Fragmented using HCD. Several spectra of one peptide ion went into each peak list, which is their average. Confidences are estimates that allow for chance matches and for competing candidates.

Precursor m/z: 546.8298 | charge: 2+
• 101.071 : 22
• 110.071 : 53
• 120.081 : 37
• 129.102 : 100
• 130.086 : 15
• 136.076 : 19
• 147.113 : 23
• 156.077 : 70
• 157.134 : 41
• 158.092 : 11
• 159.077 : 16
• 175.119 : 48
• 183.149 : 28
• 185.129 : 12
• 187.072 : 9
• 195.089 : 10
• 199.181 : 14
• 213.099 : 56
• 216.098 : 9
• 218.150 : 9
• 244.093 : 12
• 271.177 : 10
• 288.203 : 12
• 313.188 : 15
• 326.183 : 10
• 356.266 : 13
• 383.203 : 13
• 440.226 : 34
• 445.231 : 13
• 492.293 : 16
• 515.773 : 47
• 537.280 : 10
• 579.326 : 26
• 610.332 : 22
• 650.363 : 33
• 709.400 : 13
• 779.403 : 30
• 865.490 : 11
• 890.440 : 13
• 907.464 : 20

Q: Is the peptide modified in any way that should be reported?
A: No.

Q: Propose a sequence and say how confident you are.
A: {"KVGVVGIGGLGH": "firm, 99%"}

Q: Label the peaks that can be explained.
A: y1 at 156.08, y2 at 213.10, y3 at 326.18, y4 at 383.20, y5 at 440.23, y7 at 610.33, y8 at 709.40, y10 at 865.49, y2-H2O at 195.09, int(GVVG) at 313.19, imm. H at 110.07

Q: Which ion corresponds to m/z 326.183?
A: That's y3 at m/z 326.183, in other words the last 3 residues (LGH), charge 1+.

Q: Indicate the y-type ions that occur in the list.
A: y1, y2, y3, y4, y5, y7, y8 and y10.